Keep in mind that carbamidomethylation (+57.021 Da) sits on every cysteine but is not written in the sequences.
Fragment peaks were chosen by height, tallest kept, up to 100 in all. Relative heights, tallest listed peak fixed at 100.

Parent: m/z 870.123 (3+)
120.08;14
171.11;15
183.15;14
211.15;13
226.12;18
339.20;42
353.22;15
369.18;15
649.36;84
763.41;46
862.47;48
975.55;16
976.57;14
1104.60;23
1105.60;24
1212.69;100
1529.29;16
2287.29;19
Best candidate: SSGTASSVAFTPLQGLEIVNPQAAEK[Label:13C(6)] [tentative, 60%]
Peaks accounted for:
Imm-F	120.08
int VA	171.11
int PL-CO	183.15
int PL	211.15
int PQ	226.12
int PLQ	339.20
y3	353.22
y6	649.36
y7	763.41
y8	862.47
y9	975.55
y10	1104.60
y10 isotope	1105.60

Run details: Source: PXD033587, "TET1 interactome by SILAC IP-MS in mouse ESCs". This sample is of Mus musculus origin. Sample conditions: material: embryonic stem cells; silac mix: Tet1 FLAG IP (light) vs empty vector IP (heavy). Cleavage enzyme: trypsin. Which instrument and fragmentation? LTQ Orbitrap Velos and HCD.